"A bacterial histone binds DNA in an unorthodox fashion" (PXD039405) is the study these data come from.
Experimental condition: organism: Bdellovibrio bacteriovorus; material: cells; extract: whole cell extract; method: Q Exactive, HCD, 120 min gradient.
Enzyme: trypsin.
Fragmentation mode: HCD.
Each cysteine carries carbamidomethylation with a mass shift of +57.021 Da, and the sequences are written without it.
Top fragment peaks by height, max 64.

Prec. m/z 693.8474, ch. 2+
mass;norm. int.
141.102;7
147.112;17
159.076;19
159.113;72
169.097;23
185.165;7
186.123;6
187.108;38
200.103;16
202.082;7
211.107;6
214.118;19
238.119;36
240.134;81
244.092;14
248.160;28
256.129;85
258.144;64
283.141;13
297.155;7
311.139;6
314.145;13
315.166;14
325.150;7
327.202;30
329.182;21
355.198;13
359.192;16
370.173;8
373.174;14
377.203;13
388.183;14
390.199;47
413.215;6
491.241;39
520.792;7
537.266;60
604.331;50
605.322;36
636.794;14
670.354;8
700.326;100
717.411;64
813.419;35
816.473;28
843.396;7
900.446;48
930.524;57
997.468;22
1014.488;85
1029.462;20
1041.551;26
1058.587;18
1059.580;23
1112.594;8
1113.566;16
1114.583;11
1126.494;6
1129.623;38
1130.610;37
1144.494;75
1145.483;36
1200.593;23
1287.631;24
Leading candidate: VSSVNSIYFNEK [almost certain]
Modified residues: none
Molecular formula: C62H95N15O21
Mass error: -1.8 ppm
Matched intensity: 48%
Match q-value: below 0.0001
Neutral mass: 1385.680 Da
Order taken from the database: N10-E11
Interpreted peaks:
| m/z | ion |
|---|---|
| 700.326 | y5 |
| 256.129 | b3-H2O |
| 1014.488 | y8 |
| 159.113 | a2 |
| 258.144 | y2-H2O |
| 537.266 | y4 |
| 900.446 | y7 |
| 390.199 | y3 |
| 187.108 | b2 |
| 813.419 | y6 |
| 1287.631 | y11 |
| 169.097 | b2-H2O |
| 1200.593 | y10 |
| 997.468 | y8-NH3 |
| 214.118 | int. VN |
| 147.112 | y1 |
| 1113.566 | y9 |
| 388.183 | int. SSVN |
| 373.174 | y3-NH3 |
| 244.092 | int. NE |
| 315.166 | int. NSI |
| 355.198 | b4-H2O |
| 297.155 | int. NSI-H2O |
| 202.082 | int. NS |
| 186.123 | int. VN-CO |
| 311.139 | int. YF |
Another precursor seems to contribute: ASVAQNVILNETK [z=2] - b2 159.076, y2 248.160, b4 329.182, y3 377.203, y5 604.331, b7 670.354, y6 717.411, y8 930.524, y9 1058.587, y10 1129.623